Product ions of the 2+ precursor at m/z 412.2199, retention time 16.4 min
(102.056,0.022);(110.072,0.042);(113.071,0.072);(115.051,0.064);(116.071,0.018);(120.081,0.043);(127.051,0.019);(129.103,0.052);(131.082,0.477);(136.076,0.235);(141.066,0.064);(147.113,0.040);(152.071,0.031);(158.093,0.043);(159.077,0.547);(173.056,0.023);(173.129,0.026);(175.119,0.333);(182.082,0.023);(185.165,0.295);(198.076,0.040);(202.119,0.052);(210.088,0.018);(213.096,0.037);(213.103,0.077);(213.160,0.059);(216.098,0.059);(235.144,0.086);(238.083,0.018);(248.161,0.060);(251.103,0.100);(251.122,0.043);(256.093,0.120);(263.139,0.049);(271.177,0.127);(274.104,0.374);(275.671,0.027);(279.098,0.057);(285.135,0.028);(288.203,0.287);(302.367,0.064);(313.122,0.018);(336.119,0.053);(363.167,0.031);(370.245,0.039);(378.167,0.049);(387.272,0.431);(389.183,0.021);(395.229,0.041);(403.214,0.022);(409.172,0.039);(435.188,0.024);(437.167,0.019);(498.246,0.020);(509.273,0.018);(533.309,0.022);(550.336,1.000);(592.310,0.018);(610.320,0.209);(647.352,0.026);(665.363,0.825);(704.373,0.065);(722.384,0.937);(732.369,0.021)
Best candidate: TGDYVLR (99%)
Precursor mass error: +2.0 ppm; Bond coverage: 6 of 6; Neutral mass: 822.425 Da
Peak labels:
ion	m/z
y1	175.12
y2	288.20
y3	387.27
y4	550.34
y4++	275.67
y5	665.36
y6	722.38
b2	159.08
b3	274.10
b4	437.17
y1-NH3	158.09
y2-NH3	271.18
y3-NH3	370.25
y4-NH3	533.31
y5-H2O	647.35
y6-H2O	704.37
b2-H2O	141.07
b3-H2O	256.09
a2	131.08
a4	409.17
parent-H2O++	403.21
GD internal	173.06
VL-CO internal	185.17
VL internal	213.16
YV-CO internal	235.14
DY-CO internal	251.10
YV internal	263.14
DY internal	279.10
GDY internal	336.12
DYV internal	378.17
GDYV internal	435.19
imm(Y)	136.08

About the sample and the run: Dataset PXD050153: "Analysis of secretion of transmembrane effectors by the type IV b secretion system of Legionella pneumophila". The sample originates from Legionella pneumophila. Enzymatic digestion was performed using trypsin. These are HCD spectra acquired on Q Exactive.